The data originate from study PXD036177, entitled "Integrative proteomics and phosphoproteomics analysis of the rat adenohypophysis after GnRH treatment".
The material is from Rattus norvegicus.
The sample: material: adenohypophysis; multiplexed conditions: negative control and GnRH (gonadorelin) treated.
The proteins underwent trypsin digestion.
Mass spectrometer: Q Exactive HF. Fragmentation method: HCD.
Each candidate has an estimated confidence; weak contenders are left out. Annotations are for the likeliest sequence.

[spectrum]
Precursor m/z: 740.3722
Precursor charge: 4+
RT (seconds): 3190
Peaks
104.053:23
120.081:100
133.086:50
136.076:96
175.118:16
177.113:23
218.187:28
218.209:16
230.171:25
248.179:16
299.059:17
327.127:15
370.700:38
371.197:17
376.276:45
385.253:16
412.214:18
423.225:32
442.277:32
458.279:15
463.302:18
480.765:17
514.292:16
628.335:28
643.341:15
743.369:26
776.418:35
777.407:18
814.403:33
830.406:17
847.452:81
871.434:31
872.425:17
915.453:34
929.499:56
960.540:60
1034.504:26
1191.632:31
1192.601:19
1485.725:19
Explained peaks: 175.118 = y1, 385.253 = y3, 514.292 = y4, 643.341 = y5, 370.700 = y6^2, 871.434 = y7, 1034.504 = y8, 776.418 = b5, 847.452 = b6, 960.540 = b7, 327.127 = int. PDGG, 104.053 = immonium M, 120.081 = immonium F, 136.076 = immonium Y, 230.171 = tag ion
Assignment: (tmt)-VNFEGALFSGYAPDGGLYMPEELPR
Assignment confidence: very likely
Mods: a TMT 6/10/11-plex tag on the N-terminus
Calculated mass: 2957.4472 Da
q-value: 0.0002
Source protein: Threonine synthase-like 2 (Thnsl2, Q5M7T9)
Order not shown by the fragments: V1-G5, F8-L17, L23-P24